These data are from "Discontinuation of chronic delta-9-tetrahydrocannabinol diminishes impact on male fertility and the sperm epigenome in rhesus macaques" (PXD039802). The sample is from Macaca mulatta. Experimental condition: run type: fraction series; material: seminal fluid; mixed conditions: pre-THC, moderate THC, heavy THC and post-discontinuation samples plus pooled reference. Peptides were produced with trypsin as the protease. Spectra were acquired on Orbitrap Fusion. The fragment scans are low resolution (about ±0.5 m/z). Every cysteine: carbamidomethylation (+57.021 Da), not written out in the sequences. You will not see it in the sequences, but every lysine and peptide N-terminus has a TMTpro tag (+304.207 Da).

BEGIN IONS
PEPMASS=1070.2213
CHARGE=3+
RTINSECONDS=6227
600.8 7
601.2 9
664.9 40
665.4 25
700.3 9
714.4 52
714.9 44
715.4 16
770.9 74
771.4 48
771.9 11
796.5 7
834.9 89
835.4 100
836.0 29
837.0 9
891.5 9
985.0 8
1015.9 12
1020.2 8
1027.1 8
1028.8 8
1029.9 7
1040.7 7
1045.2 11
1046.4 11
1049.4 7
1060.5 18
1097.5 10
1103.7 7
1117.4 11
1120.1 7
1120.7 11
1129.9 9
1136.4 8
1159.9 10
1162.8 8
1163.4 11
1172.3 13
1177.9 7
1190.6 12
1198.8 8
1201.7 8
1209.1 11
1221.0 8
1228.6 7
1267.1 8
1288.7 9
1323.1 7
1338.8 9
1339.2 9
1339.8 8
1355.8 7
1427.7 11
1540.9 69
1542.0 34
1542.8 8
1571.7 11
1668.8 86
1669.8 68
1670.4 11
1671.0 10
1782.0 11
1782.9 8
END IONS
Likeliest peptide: LQIHSMADQVLPPGWQEEQAITWAR
P(correct): 90%
Theoretical neutral mass: 3207.6460 Da
Intensity explained: 51%
Bond coverage: 9 of 24
Precursor neutral mass: 3207.642 Da
Ions assigned:
mz,ion
601.2,b8++
664.9,b9++
714.4,b10++
770.9,b11++
796.5,b4
835.4,y14++
891.5,y15++
1103.7,y9
1163.4,y20++
1323.1,y23-H2O++
1338.8,b21++
1427.7,b10
1540.9,b11
1542.0,b11 isotope
1571.7,y13
1668.8,y14
1669.8,y14 isotope
1782.0,y15
1782.9,y15 isotope